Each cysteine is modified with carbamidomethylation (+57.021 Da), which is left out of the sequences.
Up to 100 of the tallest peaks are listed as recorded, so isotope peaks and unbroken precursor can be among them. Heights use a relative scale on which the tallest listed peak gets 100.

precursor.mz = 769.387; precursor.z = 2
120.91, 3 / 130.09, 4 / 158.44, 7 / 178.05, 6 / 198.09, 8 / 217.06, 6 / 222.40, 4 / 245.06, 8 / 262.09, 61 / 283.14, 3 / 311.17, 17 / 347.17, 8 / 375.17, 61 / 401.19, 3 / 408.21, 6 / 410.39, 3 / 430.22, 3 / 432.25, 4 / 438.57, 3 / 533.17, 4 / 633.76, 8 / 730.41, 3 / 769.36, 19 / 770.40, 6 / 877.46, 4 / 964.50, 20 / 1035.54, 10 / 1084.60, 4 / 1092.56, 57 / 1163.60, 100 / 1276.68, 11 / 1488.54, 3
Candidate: M(ox)NIAGASFANIEGVK
Confidence: almost certain
Lower-ranked matches: none found
Formula: C66H108N18O22S
Calculated monoisotopic mass: 1536.7606 Da
Bonds covered: 8 of 14
Protein match: Selenide, water dikinase (selD, P66794)
Residues: 209-223
Species: Escherichia coli
Residues the ladder does not order: M1-N2, A9-I11, E12-K15
Explained peaks: 130.09 y1-NH3, 198.09 b2-CH4SO, 245.06 b2-NH3, 262.09 b2, 311.17 b3-CH4SO, 347.17 a3, 375.17 b3, 432.25 y4, 730.41 y7, 877.46 y8, 964.50 y9, 1035.54 y10, 1092.56 y11, 1163.60 y12, 1276.68 y13

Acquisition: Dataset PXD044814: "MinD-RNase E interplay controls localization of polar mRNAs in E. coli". Species of origin: Escherichia coli. The study asks which proteins localize E. coli mRNAs to the cell poles. Polar transcripts tagged with MS2 binding sites, or an untagged binding-site control, were expressed in a minicell-producing strain. Proteins bound to MS2-GFP were pulled down from purified minicells with anti-GFP and identified by LC-MS/MS. Sample details: strain: chi1488 (minicell-producing); material: minicells (cell poles); extract: anti-GFP pull-down of MS2-GFP-bound RNA, on-bead tryptic digest. Proteolytic enzyme: trypsin. Acquisition was done on Q Exactive Plus. The peak lists were processed by MaxQuant, which moves fragments of known charge to their 1+ m/z.